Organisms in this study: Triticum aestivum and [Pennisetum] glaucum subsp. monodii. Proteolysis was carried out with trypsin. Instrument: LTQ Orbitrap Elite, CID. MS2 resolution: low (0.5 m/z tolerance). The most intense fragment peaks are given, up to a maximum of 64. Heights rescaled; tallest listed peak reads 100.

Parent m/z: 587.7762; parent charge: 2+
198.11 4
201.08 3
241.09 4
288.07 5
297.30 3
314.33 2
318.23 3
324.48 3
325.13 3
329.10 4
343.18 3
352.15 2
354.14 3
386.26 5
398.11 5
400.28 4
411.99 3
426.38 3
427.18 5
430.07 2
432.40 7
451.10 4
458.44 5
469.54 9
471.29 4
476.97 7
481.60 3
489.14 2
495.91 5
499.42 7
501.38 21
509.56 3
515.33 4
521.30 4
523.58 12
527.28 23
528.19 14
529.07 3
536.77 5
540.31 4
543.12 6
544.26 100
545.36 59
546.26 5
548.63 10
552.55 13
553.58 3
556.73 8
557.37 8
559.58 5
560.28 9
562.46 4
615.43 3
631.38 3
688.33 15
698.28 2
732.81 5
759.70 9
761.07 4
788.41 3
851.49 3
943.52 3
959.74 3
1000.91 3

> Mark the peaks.
560.28 [y6]; 631.38 [y7]; 688.33 [y8]; 544.26 [b7]; 615.43 [b8]; 943.52 [b12]; 198.11 [b3-H2O]; 398.11 [b5-H2O]

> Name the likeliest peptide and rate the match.
GGTAEAGAGAEAGR (99%)

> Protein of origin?
Glycosyltransferase (LOC123059787, A0A3B6E8T3, Triticum aestivum), residues 59 to 72.

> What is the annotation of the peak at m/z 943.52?
The peak at m/z 943.52 is the ion b12, which here means the first 12 residues (GGTAEAGAGAEA), charge 1+.

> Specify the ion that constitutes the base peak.
The peak at m/z 544.26 is assigned to b7, which represents the first 7 residues (GGTAEAG), charge 1+.

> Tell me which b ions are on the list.
b7, b8 and b12.